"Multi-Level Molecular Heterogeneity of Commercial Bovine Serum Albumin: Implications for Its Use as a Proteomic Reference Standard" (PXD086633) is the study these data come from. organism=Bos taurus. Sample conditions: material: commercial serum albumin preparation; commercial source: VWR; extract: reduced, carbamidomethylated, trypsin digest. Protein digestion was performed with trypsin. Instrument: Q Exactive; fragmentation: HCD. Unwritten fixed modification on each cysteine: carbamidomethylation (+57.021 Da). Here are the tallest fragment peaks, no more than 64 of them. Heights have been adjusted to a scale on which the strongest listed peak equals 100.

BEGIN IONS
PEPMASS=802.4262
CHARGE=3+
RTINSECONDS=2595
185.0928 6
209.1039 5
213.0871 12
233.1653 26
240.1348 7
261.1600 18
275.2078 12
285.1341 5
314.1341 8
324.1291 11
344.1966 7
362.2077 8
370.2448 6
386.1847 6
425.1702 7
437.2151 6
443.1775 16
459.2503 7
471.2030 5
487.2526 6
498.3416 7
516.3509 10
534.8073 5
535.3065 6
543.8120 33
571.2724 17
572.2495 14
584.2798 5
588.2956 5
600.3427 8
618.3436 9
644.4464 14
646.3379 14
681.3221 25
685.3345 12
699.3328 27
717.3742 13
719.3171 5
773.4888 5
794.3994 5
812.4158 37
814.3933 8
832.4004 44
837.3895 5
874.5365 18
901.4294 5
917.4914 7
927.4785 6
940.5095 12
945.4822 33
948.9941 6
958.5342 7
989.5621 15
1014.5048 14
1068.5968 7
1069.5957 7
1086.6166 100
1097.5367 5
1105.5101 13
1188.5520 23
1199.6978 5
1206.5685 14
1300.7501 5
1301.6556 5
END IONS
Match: LFTFHADICTLPDTEKQIKK
P(correct): 99%
Runners-up: none in contention
Chemical formula: C109H173N27O32S | Calculated monoisotopic mass: 2404.2461 Da | Precursor mass error: +4.4 ppm | Share of listed intensity explained: 76% | Cleavages seen: 16 of 19 | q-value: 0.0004 | From protein: Albumin (ALB, P02769) | Location: 529-548 | Precursor neutral mass: 2404.257 Da | Order not shown by the fragments: L1-F2, Q17-I18
Annotated peaks: PD-CO internal (185.09) | HA internal (209.10) | PD internal (213.09) | a2 (233.17) | b2 (261.16) | y2 (275.21) | FH internal (285.13) | PDT internal (314.13) | HAD internal (324.13) | b3-H2O (344.20) | b3 (362.21) | KQI internal (370.24) | TFH internal (386.18) | HADI internal (437.22) | PDTE internal (443.18) | TEKQ internal (487.25) | y4-H2O (498.34) | y4 (516.35) | y9-H2O++ (534.81) | y9-H2O++ M+1 (535.31) | y9++ (543.81) | PDTEK internal (571.27) | a5 (618.34) | y5 (644.45) | b5 (646.34) | PDTEKQ internal (699.33) | b6 (717.37) | y6 (773.49) | b7-H2O (814.39) | b7 (832.40) | y7 (874.54) | a8 (917.49) | b8-H2O (927.48) | b8 (945.48) | y16++ (948.99) | y8 (989.56) | y9-H2O (1068.60) | y9-NH3 (1069.60) | y9 (1086.62) | b9 (1105.51) | b10-H2O (1188.55) | y10 (1199.70) | b10 (1206.57) | y11 (1300.75)